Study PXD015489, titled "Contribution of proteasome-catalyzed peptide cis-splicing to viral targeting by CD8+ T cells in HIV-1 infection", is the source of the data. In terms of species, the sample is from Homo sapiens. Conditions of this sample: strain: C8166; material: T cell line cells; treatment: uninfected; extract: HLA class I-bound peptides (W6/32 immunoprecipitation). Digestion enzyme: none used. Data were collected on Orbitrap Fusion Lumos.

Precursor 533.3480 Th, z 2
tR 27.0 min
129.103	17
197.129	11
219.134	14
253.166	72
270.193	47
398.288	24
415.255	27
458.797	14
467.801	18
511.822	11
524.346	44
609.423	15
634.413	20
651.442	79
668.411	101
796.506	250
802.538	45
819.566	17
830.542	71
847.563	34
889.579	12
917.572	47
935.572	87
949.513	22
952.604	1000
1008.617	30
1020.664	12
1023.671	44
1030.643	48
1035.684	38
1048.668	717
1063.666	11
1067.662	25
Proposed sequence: LRKPRPVSL
Conf.: 0.99
Modifications: none; Elemental formula: C48H88N16O11; Theoretical neutral mass: 1064.6818 Da; Mass error: -0.4 ppm; Bond coverage: 6 of 8; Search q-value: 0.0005; Precursor neutral mass: 1064.681 Da; Stretches of unproven order: P4-R5, P6-V7
Interpreted peaks:
* 197.129 = internal PV
* 219.134 = y_2+
* 253.166 = b_2-NH3+
* 270.193 = b_2+
* 398.288 = b_3+
* 415.255 = y_4+
* 458.797 = b_8-H2O++
* 467.801 = b_8++
* 524.346 = precursor-H2O++
* 634.413 = b_5-NH3+
* 651.442 = b_5+
* 668.411 = y_6+
* 796.506 = y_7+
* 819.566 = a_7+
* 830.542 = b_7-NH3+
* 847.563 = b_7+
* 917.572 = b_8-NH3+
* 935.572 = y_8-NH3+
* 952.604 = y_8+